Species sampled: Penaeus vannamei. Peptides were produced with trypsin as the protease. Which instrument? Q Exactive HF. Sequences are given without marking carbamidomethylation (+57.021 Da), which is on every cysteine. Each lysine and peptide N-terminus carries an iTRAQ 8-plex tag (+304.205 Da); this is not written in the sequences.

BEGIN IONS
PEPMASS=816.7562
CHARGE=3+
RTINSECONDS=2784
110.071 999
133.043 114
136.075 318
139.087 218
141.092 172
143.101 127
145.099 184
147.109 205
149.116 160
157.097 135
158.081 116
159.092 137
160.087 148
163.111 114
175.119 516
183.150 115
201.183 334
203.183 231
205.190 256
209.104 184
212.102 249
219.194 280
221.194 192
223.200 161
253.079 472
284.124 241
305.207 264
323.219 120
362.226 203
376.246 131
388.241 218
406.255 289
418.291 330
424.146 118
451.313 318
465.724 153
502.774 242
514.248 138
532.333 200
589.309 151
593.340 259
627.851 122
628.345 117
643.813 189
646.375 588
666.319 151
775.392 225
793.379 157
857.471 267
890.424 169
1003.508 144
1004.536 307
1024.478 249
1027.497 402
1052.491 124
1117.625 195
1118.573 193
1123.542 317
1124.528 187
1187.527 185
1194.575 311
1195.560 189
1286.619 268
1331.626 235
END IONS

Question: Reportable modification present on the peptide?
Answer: The answer is no.

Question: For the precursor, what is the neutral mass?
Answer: Mass (neutral) 2447.247 Da, computed as (m/z − 1.00728) × 3.

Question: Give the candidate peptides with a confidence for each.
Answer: GGINPNFIHAANTEDFLTGR
ID confidence: 99%

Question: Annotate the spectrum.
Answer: imm H at 110.07, y1 at 175.12, b3 at 532.33, y5 at 593.34, b9^2 at 627.85, b4 at 646.38, y12^2 at 666.32, b6 at 857.47, b7 at 1004.54, y9 at 1052.49, b8 at 1117.63, y10 at 1123.54, y11 at 1194.58, y12 at 1331.63

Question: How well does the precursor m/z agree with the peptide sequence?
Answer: The error is -1.3 ppm relative to the theoretical m/z of 816.7573.

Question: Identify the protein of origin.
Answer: Xanthine dehydrogenase (C7M84_013571, A0A3R7NW33), residues 453 to 472.

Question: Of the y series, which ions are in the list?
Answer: y1, y5, y9, y10, y11 and y12.